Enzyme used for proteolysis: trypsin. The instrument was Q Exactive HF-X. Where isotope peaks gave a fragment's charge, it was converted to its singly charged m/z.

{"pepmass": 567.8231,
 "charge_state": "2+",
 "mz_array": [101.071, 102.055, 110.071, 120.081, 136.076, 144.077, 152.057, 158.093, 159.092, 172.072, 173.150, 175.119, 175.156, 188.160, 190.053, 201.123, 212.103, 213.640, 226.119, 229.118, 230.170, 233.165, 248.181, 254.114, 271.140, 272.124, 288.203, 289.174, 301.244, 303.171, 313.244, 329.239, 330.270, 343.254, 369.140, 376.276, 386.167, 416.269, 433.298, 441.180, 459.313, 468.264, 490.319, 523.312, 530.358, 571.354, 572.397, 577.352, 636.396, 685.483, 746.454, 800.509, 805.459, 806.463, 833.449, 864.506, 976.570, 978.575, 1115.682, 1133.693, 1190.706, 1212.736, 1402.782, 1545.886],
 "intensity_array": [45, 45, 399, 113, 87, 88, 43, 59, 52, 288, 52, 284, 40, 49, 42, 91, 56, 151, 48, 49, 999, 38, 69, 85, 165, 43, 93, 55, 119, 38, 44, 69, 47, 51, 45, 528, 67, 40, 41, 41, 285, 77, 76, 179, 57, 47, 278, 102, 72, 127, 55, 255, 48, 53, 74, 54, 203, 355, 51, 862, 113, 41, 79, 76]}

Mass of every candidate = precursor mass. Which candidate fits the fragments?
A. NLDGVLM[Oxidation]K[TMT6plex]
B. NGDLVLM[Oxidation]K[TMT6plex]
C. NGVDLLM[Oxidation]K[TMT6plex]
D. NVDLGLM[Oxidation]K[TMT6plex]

NGVDLLM[Oxidation]K[TMT6plex], option C.

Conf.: 0.99
Peaks accounted for: 376.276 -> y1, 523.312 -> y2, 636.396 -> y3, 864.506 -> y5, 172.072 -> b2, 271.140 -> b3, 386.167 -> b4, 459.313 -> y2-CH4SO, 572.397 -> y3-CH4SO, 685.483 -> y4-CH4SO, 800.509 -> y5-CH4SO, 254.114 -> b3-NH3, 369.140 -> b4-NH3, 144.077 -> a2, 230.170 -> intact tag